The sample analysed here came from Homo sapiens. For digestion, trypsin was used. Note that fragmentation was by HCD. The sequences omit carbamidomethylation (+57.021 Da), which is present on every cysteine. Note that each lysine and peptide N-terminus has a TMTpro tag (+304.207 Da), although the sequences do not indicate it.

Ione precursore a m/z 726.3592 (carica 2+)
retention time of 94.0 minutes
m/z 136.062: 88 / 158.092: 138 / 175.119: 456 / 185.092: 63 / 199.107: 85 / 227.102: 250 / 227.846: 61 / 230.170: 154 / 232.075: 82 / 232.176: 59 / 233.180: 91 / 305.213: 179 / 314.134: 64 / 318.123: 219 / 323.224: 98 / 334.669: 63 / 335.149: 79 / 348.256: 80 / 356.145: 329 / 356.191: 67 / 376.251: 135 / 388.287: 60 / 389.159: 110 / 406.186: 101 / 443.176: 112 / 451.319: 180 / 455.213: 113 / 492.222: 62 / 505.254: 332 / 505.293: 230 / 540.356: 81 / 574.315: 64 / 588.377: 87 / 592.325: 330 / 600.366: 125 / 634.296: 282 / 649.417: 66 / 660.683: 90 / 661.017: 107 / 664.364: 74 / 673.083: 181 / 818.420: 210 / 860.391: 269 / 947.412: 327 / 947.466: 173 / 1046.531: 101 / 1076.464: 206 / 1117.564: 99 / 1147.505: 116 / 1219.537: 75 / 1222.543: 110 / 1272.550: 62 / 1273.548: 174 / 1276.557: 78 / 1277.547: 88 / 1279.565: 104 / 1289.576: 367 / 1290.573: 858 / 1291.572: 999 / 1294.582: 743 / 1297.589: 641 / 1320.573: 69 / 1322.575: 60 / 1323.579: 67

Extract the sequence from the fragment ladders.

Given a precursor m/z of 726.3592 and a charge of 2+, the neutral mass equals 1450.704 Da.

y ions in order from the C-terminus, measured from water plus a proton (19.018):
y1 175.119: +156.101 = R
y2 335.149: +160.030 = C(+57.02)
y3 406.186: +71.037 = A
y4 505.254: +99.068 = V
y5 634.296: +129.042 = E
y7 860.391: +226.095 = a gap that may be E + P (this step gives no order)
y9 1076.464: +216.073 = a gap that may be D + T, or E + S (this step gives no order)
Last y ion to whole peptide (MH+): 375.25 = A with the terminal +304.21

The b ladder begins at 1.007 (a proton) and is read from the N-terminus:
b1 376.251: +375.244 = A with the terminal +304.21
b2 505.293: +129.042 = E
b3 592.325: +87.032 = S
b5 818.420: +226.095 = a gap that may be E + P (this step gives no order)
b6 947.466: +129.046 = E
b7 1046.531: +99.065 = V
b8 1117.564: +71.033 = A
Last b ion to whole peptide (MH+, less water): 316.14 = a gap that may be C(+57.02) + R (this step gives no order)

That gives AES[226.095]EVACR; these steps do not settle the rest.

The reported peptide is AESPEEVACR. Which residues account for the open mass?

Gap 226.095 -> PE (226.095)
Whole peptide: calculated 1450.705 Da, measured 1450.704.

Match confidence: 99%
Matched peaks: 175.119 y1 | 505.254 y4 | 592.325 b3 | 356.145 int(PEE) | 634.296 y5 | 860.391 y7 | 505.293 b2 | 318.123 y2-NH3 | 818.420 b5 | 1076.464 y9 | 305.213 whole tag | 947.466 b6 | 158.092 y1-NH3 | 376.251 b1 | 455.213 int(PEEV) | 443.176 int(ESPE) | 389.159 y3-NH3 | 1046.531 b7 | 406.186 y3 | 1117.564 b8 | 348.256 a1 | 335.149 y2 | 314.134 int(ESP) | 574.315 b3-H2O